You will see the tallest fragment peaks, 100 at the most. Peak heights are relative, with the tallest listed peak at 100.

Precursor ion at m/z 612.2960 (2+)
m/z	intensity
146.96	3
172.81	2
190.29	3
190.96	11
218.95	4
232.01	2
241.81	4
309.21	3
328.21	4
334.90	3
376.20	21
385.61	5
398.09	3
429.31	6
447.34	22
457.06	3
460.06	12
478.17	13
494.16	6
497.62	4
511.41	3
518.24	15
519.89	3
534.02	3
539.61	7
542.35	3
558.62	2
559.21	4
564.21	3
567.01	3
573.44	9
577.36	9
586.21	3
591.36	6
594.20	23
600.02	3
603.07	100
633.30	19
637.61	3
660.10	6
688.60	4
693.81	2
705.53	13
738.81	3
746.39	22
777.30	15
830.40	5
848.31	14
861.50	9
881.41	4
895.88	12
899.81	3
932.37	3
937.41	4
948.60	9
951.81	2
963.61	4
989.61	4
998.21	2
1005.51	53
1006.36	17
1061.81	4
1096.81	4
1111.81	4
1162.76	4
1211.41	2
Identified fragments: 603.07 is p-H2O²⁺ | 1005.51 is y10 | 746.39 is y7 | 447.34 is y4 | 376.20 is y3 | 633.30 is y6 | 1006.36 is y10+i | 777.30 is b8 | 518.24 is y5 | 848.31 is b9 | 478.17 is b5 | 460.06 is b5-H2O | 190.96 is a2 | 861.50 is y8 | 948.60 is y9 | 591.36 is b6 | 429.31 is y4-H2O | 830.40 is b9-H2O | 218.95 is b2 | 146.96 is y1
Likeliest peptide: AFGSDLDAATQK (confidence 99%)
Molecular formula: C52H82N14O20
Calculated mass: 1222.5830 Da
Bonds covered: 9 of 11
From protein: ATP synthase subunit alpha (atpA, A0A975BXY0)
Taxon: Desulfonema magnum
Precursor neutral mass: 1222.577 Da
Termini: one end was not made by the enzyme
Order taken from the database: A1-F2, T10-Q11

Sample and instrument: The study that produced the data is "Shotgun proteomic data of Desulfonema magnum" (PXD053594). Species: Desulfonema magnum str. Montpellier. Sample conditions: material: cells; medium: malate; extract: whole-cell lysate, in-solution tryptic digest (shotgun). enzyme=trypsin. The instrument in this experiment was Bruker Daltonics amaZon series. Low-resolution MS/MS; allow 0.5 m/z on fragment masses.